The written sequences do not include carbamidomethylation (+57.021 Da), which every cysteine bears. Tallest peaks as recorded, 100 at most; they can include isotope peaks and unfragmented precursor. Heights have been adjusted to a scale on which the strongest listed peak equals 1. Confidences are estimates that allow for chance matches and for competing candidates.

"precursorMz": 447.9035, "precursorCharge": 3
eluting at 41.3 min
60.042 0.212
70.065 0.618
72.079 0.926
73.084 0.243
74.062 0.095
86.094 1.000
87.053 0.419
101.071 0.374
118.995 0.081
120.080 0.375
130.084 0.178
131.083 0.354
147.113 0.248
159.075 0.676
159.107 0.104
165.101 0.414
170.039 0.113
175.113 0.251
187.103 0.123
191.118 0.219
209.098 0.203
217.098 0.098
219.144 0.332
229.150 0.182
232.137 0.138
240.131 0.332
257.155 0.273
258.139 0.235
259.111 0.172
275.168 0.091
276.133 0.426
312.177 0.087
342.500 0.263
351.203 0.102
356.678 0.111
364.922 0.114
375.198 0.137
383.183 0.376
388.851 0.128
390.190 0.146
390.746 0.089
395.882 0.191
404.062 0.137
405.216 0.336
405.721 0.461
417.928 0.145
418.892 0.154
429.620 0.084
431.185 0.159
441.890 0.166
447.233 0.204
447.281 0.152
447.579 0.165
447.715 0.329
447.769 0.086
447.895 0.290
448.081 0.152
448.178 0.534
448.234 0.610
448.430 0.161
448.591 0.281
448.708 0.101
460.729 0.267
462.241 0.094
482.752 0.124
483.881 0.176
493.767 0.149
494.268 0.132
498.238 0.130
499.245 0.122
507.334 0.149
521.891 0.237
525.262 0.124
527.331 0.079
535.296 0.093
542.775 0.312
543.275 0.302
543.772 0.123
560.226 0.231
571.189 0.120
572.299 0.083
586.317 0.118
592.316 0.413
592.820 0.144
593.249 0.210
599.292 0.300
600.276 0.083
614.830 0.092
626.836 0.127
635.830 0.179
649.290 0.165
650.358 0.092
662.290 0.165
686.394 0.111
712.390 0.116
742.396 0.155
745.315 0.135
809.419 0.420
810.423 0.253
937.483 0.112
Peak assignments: 70.065 imm(P), 72.079 imm(V), 86.094 imm(L/I), 101.071 imm(Q), 120.080 imm(F), 131.083 a_2+, 159.075 b_2+, 240.131 b_3-H2O+, 258.139 b_3+, 312.177 y_2+, 375.198 internal-VFQ, 405.216 b_4+, 441.890 precursor-H2O+++, 460.729 y_8-NH3++, 498.238 y_4+, 542.775 y_9++, 543.275 y_9++ 13C, 543.772 y_9++ 13C2, 592.316 y_10++, 592.820 y_10++ 13C, 599.292 y_5+, 626.836 y_11-H2O++, 635.830 y_11++, 809.419 y_7+, 810.423 y_7+ 13C, 937.483 y_8+
Peptide candidates:
1) ASVFQPITDAHR (0.99)
Modified residues: none; Chemical formula: C59H92N18O18; Monoisotopic mass: 1340.6837 Da; Mass error: +3.7 ppm; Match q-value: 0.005; Protein match: Dolichyl-diphosphooligosaccharide--protein glycosyltransferase subunit 2 (L484_005645, W9RFI4); Precursor neutral mass: 1340.689 Da

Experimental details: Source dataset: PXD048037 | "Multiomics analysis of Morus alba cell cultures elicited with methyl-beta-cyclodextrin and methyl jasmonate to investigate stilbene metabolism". The sample is from Morus alba. Sample conditions: material: suspension culture cells; extract: total protein, phenol extraction, tryptic digest; time: 24 h. The proteins were cleaved with trypsin. Instrument: 6550 iFunnel Q-TOF LC/MS (fragmentation by CID).